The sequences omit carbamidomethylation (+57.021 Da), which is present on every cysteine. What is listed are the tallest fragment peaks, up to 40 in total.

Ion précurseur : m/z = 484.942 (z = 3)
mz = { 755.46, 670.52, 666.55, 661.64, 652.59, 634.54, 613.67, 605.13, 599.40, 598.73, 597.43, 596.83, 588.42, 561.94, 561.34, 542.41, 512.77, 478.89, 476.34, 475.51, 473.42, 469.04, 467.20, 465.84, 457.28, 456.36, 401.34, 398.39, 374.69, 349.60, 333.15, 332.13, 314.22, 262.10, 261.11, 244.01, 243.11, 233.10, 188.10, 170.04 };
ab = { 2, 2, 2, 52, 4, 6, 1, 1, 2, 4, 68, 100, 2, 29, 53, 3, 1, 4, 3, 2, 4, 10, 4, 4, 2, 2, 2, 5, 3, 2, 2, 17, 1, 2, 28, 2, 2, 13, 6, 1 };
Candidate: MEAPLRPAADILR
How sure: firm
Formula: C63H109N19O18S
Calculated mass: 1451.7919 Da
Explained intensity: 63%
Bonds covered: 7 of 12
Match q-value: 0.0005
Residues whose order the peaks leave open: P4-L5, P7-A9, I11-R13
Matched peaks: 401.34: y3, 755.46: y7, 456.36: y8(2+), 561.34: y10(2+), 596.83: y11(2+), 661.64: y12(2+), 261.11: b2, 332.13: b3, 542.41: b5, 469.04: b9(2+), 652.59: y12-H2O(2+), 233.10: a2

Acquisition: The sample: run type: standard; material: synthetic tryptic peptide pool. Fragmentation was carried out by CID, with Orbitrap Fusion ETD as the instrument. MS2 resolution: low (0.5 m/z tolerance). No biological sample was used; the peptides were synthesised.